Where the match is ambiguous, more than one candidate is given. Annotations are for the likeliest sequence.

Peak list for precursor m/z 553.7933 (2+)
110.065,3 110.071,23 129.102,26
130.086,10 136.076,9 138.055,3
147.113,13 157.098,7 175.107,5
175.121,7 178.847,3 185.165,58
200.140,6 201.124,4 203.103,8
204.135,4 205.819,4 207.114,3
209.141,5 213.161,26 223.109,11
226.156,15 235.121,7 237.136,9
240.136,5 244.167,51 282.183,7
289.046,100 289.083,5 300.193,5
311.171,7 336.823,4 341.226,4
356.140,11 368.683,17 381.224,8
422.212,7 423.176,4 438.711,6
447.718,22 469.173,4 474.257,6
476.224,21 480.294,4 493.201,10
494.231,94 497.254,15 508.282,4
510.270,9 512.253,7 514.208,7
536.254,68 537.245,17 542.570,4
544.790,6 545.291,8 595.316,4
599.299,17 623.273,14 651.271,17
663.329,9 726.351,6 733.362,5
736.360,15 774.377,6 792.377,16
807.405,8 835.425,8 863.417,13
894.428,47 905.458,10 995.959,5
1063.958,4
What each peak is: 185.165 a2, 244.167 y2, 894.428 y8, 213.161 b2, 129.102 y1-H2O, 110.071 H immonium, 447.718 y8++, 599.299 y5, 368.683 y6++, 497.254 y9++, 736.360 y6, 226.156 y2-H2O, 147.113 y1, 863.417 b8, 356.140 internal HSM, 493.201 internal HSMH, 130.086 y1-NH3, 835.425 a8, 545.291 prec-H2O++ isotope, 807.405 y7, 381.224 y3, 282.183 b3-H2O, 438.711 y8-H2O++, 544.790 prec-H2O++, 300.193 b3, 480.294 a5, 595.316 b6, 508.282 b5
Top candidate: LVSAHSMHPK 99%
Elemental formula: C48H79N15O13S
Calculated mass: 1105.5702 Da
Precursor error: +1.6 ppm
Bond coverage: 9 of 9
Order taken from the database: none

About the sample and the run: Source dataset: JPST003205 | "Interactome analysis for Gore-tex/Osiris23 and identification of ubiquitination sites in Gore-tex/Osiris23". Sample origin: Drosophila melanogaster. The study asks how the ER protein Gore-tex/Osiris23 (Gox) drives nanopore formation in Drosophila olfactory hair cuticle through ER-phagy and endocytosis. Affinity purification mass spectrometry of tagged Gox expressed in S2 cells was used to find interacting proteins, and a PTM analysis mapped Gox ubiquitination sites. The enzyme used for digestion was trypsin.